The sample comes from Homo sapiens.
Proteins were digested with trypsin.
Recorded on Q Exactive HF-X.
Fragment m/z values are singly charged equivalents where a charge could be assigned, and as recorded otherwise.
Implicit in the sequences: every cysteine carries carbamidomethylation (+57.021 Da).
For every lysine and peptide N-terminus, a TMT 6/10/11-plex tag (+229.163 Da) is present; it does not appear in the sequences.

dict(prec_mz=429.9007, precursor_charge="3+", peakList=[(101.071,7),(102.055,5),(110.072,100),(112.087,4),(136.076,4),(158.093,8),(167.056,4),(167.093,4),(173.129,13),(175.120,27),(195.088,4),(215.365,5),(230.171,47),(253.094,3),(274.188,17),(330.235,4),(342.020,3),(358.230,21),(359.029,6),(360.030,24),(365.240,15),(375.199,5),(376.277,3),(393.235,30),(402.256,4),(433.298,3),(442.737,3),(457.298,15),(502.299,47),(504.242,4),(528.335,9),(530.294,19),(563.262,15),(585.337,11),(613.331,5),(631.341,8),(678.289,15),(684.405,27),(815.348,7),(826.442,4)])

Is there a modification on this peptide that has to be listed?
Modifications to report: none.

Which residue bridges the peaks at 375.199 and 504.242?
gap=129.043; residue=glutamate (E); residue mass=129.043

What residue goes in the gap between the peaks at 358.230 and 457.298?
The difference is 99.068, which corresponds to valine (V), residue mass 99.068.

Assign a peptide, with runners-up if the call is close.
{"QVAQQEAER": "confident"}

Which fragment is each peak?
intact tag: 230.17
y1: 175.12
b1: 358.23
b2: 457.30
b3: 528.34
y1-NH3: 158.09
Imm-Q: 101.07
Imm-E: 102.06
y3: 375.20
y4: 504.24
a1: 330.24
Imm-R-NH3: 112.09